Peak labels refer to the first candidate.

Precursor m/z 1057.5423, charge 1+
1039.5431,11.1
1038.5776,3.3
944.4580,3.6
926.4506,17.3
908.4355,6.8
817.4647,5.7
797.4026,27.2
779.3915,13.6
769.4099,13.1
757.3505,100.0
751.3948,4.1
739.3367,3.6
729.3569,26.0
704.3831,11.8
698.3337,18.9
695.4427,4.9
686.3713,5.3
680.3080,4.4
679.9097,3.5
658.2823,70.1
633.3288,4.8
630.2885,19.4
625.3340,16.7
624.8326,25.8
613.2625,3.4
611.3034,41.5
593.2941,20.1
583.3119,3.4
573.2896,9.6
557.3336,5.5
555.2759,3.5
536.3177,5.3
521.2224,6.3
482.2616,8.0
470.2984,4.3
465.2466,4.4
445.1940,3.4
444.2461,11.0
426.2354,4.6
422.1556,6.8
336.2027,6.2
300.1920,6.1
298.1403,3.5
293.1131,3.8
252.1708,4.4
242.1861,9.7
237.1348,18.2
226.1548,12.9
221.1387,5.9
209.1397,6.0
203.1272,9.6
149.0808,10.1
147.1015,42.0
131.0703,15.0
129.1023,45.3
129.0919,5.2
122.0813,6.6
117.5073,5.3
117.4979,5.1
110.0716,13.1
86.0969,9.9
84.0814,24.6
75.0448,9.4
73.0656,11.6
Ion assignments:
* 704.3831 = y6+
* 817.4647 = y7+
* 482.2616 = b4+
* 611.3034 = b5+
* 698.3337 = b6+
* 797.4026 = b7+
* 926.4506 = b8+
* 686.3713 = y6-H2O+
* 593.2941 = b5-H2O+
* 779.3915 = b7-H2O+
* 908.4355 = b8-H2O+
* 583.3119 = a5+
* 769.4099 = a7+
* 444.2461 = int(KESV)
* 445.1940 = int(ESVE)
* 84.0814 = immonium K-NH3
* 86.0969 = immonium L/I
Peptide candidates: {"[-17.0265]-QEIKESVEL": 0.99}
PTMs: cyclisation to pyroglutamate on the N-terminus
Bond coverage: 7 of 8
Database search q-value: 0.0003
Protein: 26S proteasome regulatory subunit 4 (PSMC1, P62191)
Protein positions: 195-203
Species: Homo sapiens
Neutral mass: 1056.535 Da
Order not shown by the fragments: Q1-E2
Probably co-isolated: YEEVHVPAL/1 at m/z 1056.54, with b2+ 293.1131, y3+ 300.1920, b3+ 422.1556, b4+ 521.2224, y5+ 536.3177, b5+ 658.2823, b6+ 757.3505

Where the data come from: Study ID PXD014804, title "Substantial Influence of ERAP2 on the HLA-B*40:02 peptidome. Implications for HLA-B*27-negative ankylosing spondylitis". The sample analysed here came from Homo sapiens. Recorded for this sample: strain: HMy2.C1R transfected with HLA-B*40:02; material: B lymphoblastoid cells; extract: HLA class I-bound peptides (W6/32 immunoaffinity, acid elution). No digest: the peptides were measured without adding a protease. Instrument used: Q Exactive. Fragmentation used: HCD.